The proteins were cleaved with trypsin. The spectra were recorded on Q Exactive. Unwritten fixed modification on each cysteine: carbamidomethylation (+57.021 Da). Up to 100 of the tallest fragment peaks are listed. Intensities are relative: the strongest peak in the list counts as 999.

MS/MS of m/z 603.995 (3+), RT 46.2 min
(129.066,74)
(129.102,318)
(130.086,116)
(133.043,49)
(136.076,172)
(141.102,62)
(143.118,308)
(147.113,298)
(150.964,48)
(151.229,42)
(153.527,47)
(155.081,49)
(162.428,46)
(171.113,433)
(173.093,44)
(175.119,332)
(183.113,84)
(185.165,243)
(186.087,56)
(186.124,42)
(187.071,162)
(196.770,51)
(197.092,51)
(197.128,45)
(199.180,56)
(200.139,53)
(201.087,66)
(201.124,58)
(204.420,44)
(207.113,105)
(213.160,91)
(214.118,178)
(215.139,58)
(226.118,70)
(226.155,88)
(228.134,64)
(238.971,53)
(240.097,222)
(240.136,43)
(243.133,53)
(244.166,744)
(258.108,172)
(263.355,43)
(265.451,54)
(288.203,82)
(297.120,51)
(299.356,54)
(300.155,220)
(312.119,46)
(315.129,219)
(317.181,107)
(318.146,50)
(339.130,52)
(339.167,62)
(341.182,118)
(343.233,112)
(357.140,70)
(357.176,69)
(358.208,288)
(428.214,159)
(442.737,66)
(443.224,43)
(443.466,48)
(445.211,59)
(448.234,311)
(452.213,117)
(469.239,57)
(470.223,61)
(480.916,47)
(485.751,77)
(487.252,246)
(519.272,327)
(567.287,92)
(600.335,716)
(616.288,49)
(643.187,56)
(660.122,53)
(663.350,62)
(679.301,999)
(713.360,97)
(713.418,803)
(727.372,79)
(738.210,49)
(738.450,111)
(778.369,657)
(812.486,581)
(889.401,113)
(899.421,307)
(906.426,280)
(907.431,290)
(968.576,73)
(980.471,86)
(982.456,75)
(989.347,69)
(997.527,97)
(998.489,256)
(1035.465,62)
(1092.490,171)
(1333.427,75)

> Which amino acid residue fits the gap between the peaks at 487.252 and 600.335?
The spacing of 113.083 matches leucine or isoleucine (L/I), whose residue mass is 113.084.

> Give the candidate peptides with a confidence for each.
1. VNNKEQEGVVLLENPK, probability 99%

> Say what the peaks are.
713.418 y6 | 244.166 y2 | 600.335 y5 | 812.486 y7 | 129.102 y1-H2O | 899.421 b8 | 147.113 y1 | 358.208 y3 | 998.489 b9 | 487.252 y4 | 315.129 QEG internal | 214.118 b2 | 341.182 y3-NH3 | 130.086 y1-NH3 | 713.360 b6 | 567.287 b5-H2O | 226.155 y2-H2O | 980.471 b9-H2O | 968.576 y9 | 357.176 LEN internal | 339.167 LEN-H2O internal | 470.223 y4-NH3 | 469.239 y4-H2O | 297.120 QEG-H2O internal | 197.092 b2-NH3 | 186.124 a2
Probably mixed in: LGEQVCACIR [z=2] - 171.113 b2 | 175.119 y1 | 288.203 y2 | 300.155 b3 | 428.214 b4 | 448.234 y3 | 519.272 y4 | 679.301 y5 | 778.369 y6 | 906.426 y7 | 1035.465 y8 | 1092.490 y9